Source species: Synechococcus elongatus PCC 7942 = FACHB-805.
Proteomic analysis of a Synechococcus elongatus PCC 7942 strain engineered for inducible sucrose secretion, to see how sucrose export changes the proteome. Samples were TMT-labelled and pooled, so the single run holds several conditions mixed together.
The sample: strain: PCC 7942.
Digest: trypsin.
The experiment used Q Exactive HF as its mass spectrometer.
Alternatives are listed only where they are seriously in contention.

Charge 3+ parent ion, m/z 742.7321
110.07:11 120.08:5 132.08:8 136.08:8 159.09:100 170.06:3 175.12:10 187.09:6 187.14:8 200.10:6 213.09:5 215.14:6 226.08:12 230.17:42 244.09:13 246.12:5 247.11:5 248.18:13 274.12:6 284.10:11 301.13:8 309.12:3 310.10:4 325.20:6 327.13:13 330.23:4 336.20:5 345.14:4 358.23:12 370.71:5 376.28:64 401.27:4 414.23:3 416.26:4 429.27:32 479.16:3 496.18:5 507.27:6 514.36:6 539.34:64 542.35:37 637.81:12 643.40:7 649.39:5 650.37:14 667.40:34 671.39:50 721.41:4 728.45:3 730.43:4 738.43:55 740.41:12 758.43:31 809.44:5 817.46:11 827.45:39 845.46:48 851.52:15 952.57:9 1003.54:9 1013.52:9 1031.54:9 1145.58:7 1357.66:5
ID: [TMT6plex]-GAALESSWNETLAQYK[TMT6plex]
Reliability: 99%
Next best: -
Modifications: a TMT 6/10/11-plex tag on the N-terminus and a TMT 6/10/11-plex tag on K16
Elemental formula: C94[13C]8H158N22[15N]2O31
Mass error: +0.5 ppm
Share of listed intensity explained: 86%
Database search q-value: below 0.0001
Neutral mass: 2225.174 Da
Order not shown by the fragments: G1-A2
Peak identities: [(376.28, "y(1)"), (539.34, "y(2)"), (667.40, "y(3)"), (738.43, "y(4)"), (851.52, "y(5)"), (952.57, "y(6)"), (358.23, "b(2)"), (429.27, "b(3)"), (542.35, "b(4)"), (671.39, "b(5)"), (758.43, "b(6)"), (845.46, "b(7)"), (1031.54, "b(8)"), (1145.58, "b(9)"), (649.39, "y(3)-H2O"), (650.37, "y(3)-NH3"), (721.41, "y(4)-NH3"), (740.41, "b(6)-H2O"), (827.45, "b(7)-H2O"), (1013.52, "b(8)-H2O"), (1357.66, "b(11)-H2O"), (330.23, "a(2)"), (401.27, "a(3)"), (514.36, "a(4)"), (643.40, "a(5)"), (730.43, "a(6)"), (817.46, "a(7)"), (1003.54, "a(8)"), (187.14, "internal TL-CO"), (200.10, "internal AQ"), (215.14, "internal TL"), (226.08, "internal NE-H2O"), (244.09, "internal NE"), (246.12, "internal SW-CO"), (274.12, "internal SW"), (301.13, "internal WN"), (327.13, "internal NET-H2O"), (345.14, "internal NET"), (136.08, "Imm-Y"), (159.09, "Imm-W"), (230.17, "whole tag")]